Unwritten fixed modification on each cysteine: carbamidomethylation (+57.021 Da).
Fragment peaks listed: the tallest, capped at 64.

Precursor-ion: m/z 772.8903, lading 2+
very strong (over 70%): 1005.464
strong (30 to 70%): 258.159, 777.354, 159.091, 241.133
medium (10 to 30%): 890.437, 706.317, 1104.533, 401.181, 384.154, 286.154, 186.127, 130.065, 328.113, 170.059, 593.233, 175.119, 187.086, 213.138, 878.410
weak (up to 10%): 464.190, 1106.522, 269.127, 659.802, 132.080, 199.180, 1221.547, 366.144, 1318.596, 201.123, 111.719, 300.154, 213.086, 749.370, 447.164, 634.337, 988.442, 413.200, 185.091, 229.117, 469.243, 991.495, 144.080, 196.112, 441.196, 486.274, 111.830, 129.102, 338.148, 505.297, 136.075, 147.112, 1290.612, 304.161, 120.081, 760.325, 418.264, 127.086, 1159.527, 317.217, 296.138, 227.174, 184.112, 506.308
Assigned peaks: y1 147.112; y3 317.217; y4 418.264; y5 505.297; y6 634.337; y7 749.370; y8 878.410; y9 991.495; y10 1106.522; y11 1221.547; y12 1318.596; y12(2+) 659.802; b2 227.174; y1-H2O 129.102; a2 199.180
Candidates:
1. LLPDDIEDESTGLK (0.90)
Matched intensity: 11%
Source protein: Leukocyte elastase inhibitor (SERPINB1, P30740)
Organism: Homo sapiens
Observed mass: 1543.766 Da
Order taken from the database: G12-L13

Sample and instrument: Biological source: Homo sapiens. Sample conditions: material: saliva. Protease used: trypsin. Instrument = Q Exactive; fragmentation = HCD.